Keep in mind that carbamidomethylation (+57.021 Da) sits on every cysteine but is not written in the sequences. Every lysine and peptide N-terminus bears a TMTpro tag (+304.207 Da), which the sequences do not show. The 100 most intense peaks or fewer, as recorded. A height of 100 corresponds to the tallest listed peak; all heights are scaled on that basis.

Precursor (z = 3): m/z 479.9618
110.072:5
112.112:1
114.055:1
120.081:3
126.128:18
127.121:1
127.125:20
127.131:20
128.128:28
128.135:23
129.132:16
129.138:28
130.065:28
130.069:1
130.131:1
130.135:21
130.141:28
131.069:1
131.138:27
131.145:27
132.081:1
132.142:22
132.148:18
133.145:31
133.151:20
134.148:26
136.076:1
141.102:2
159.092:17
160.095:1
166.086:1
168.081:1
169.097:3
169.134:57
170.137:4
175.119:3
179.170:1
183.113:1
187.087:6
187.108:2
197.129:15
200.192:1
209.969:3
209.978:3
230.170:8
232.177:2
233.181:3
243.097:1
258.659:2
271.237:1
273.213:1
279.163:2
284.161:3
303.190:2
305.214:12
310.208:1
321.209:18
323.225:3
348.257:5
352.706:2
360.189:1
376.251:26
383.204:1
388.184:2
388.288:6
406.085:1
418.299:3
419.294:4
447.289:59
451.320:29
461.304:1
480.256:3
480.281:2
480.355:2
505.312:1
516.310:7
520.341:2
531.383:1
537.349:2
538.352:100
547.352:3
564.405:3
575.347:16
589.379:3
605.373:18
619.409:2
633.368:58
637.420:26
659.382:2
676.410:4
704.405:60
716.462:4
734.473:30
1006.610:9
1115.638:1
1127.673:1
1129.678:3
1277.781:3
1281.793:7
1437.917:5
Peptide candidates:
- AAWAPVSK | firm
PTMs: only the fixed ones
Formula: C55[13C]14H110N12[15N]4O16
Precursor mass error: -0.1 ppm
Bond coverage: 7 of 7
Protein match: Hemoglobin subunit alpha-A-like (LOC103065867, A0A9F2MWP2)
Residues: 13-20
Taxon: Python bivittatus
Measured neutral mass: 1436.864 Da
Interpreted peaks: 126.13 -> tag reporter, 127.12 -> tag reporter, 127.13 -> tag reporter, 127.13 -> tag reporter, 128.13 -> tag reporter, 128.14 -> tag reporter, 129.13 -> tag reporter, 129.14 -> tag reporter, 130.13 -> tag reporter, 130.14 -> tag reporter, 130.14 -> tag reporter, 131.14 -> tag reporter, 131.15 -> tag reporter, 132.14 -> tag reporter, 132.15 -> tag reporter, 133.15 -> tag reporter, 133.15 -> tag reporter, 134.15 -> tag reporter, 141.10 -> int. AP-28, 159.09 -> imm(W), 160.10 -> imm(W) 13C, 169.10 -> int. AP, 169.13 -> int. PV-28, 170.14 -> int. PV-28 13C, 187.11 -> int. VS, 197.13 -> int. PV, 284.16 -> int. PVS, 305.21 -> intact tag, 310.21 -> y3-18^2, 348.26 -> a1, 376.25 -> b1, 419.29 -> a2, 447.29 -> b2, 451.32 -> y1, 520.34 -> y2-18, 538.35 -> y2, 605.37 -> a3, 619.41 -> y3-18, 633.37 -> b3, 637.42 -> y3, 676.41 -> a4, 704.41 -> b4, 716.46 -> y4-18, 734.47 -> y4

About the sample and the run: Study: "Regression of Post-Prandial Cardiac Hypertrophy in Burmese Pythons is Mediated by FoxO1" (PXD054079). Sample: Python bivittatus. Recorded for this sample: material: heart ventricle tissue; mixed: pooled feeding timepoints (TMT multiplex). Proteins were subjected to digestion with trypsin. Analysis was carried out on Q Exactive HF-X. Charge deconvolution was applied to those fragments whose charge was readable.